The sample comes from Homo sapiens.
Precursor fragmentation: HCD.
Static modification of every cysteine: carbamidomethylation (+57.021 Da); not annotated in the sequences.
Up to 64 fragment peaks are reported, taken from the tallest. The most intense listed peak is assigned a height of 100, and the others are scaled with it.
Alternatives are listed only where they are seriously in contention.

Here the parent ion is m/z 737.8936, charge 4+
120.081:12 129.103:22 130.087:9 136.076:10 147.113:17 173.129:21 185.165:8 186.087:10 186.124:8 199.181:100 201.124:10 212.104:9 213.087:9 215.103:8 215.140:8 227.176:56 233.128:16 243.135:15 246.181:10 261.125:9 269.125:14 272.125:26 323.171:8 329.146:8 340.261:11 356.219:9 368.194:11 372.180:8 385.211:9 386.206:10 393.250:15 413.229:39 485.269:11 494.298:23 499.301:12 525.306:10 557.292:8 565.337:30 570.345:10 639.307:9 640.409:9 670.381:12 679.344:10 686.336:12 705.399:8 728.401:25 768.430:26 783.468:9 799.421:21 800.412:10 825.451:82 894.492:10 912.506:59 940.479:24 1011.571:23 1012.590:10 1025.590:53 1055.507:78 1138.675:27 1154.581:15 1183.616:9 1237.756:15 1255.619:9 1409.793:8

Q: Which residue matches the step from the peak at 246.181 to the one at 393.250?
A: The two peaks differ by 147.069; this matches phenylalanine (F), residue mass 147.068.

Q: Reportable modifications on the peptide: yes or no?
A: None.

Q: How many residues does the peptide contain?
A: 27 residues.

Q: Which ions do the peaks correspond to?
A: y1 +K 147.113 | y2 +V 246.181 | y3 +F 393.250 | y4 +T 494.298 | y5 +A 565.337 | y6 +Y 728.401 | y7 +P 825.451 | y7++ 413.229 | y8 +D 940.479 | y9 +D 1055.507 | y10 +V 1154.581 | y11 +T 1255.619 | b2 +II 227.176 | b3 +L 340.261 | b7 783.468 | b8 +E 912.506 | b9 +I 1025.590 | b10 +L 1138.675 | b13 +VGD 1409.793 | b13++ 705.399 | y1-H2O 129.103 | y1-NH3 130.087 | b8-H2O 894.492 | b22-H2O++ 1183.616 | a2 199.181 | internal-TV-CO 173.129 | internal-GQ 186.087 | internal-GK 186.124 | internal-TV 201.124 | internal-DP 213.087 | internal-DV 215.103 | internal-LE-CO 215.140 | internal-PY-CO 233.128 | internal-LE 243.135 | internal-PY 261.125 | internal-VGD 272.125 | internal-GDVG 329.146 | internal-ILE 356.219 | internal-LEE 372.180 | internal-LVGD 385.211 | internal-VGQT 386.206 | internal-PYATFV 679.344 | imm F 120.081 | imm Y 136.076

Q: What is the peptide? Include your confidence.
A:
- IILEEGKEILVGDVGQTVDDPYATFVK [99%]

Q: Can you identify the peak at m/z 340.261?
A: m/z 340.261 = b3; the first 3 residues (IIL), charge 1+.

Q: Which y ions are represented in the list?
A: y1, y2, y3, y4, y5, y6, y7, y8, y9, y10 and y11.

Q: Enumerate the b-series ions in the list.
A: b2, b3, b7, b8, b9, b10 and b13.

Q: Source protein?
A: Cofilin-1 (CFL1, P23528), residues 47 to 73.